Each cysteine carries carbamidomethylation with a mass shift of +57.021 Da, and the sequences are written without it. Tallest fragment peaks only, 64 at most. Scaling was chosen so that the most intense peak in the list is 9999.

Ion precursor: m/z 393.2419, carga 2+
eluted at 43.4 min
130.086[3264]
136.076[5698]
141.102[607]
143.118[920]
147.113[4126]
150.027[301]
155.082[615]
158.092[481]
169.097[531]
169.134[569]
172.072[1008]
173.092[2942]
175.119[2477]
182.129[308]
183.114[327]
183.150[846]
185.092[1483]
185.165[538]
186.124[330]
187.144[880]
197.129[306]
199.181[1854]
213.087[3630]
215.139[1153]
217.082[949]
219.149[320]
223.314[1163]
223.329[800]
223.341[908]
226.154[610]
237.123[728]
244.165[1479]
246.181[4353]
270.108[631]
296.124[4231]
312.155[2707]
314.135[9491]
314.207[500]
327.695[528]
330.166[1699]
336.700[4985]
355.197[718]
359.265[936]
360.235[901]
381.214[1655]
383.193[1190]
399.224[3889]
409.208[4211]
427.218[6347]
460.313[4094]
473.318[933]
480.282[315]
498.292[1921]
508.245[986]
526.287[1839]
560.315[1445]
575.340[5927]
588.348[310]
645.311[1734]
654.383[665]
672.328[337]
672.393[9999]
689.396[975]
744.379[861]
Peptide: IPDTIVK
Conf.: confident
PTMs: none; Elemental formula: C36H64N8O11; Monoisotopic mass: 784.4695 Da; Mass error: -0.3 ppm; Share of listed intensity explained: 67%; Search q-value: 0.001; Protein: DNA repair RAD52-like protein 2, chloroplastic (KK1_008282, A0A151U8C0); Location: 97-103; Species: Cajanus cajan; Neutral mass: 784.469 Da; Residues whose order the peaks leave open: none
Fragment ions: {"y(6)": 672.393, "int. PDT": 314.135, "b(4)": 427.218, "y(5)": 575.340, "y(6)++": 336.700, "y(2)": 246.181, "int. PDT-H2O": 296.124, "b(4)-H2O": 409.208, "y(1)": 147.113, "y(4)": 460.313, "a(4)": 399.224, "int. PD": 213.087, "y(1)-NH3": 130.086, "int. DTI-H2O": 312.155, "int. PDTIV": 526.287, "int. DTI": 330.166, "int. PD-CO": 185.092, "int. TI": 215.139, "int. DT": 217.082, "y(3)": 359.265, "int. TI-CO": 187.144, "a(2)": 183.150, "y(6)-H2O": 654.383, "y(6)-H2O++": 327.695, "int. TIV": 314.207, "int. TI-H2O": 197.129}

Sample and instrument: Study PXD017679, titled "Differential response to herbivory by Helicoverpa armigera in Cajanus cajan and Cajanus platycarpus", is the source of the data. Sample origin: Cajanus cajan. Recorded for this sample: material: leaf. Protein digestion was performed with trypsin. The instrument used was Q Exactive HF.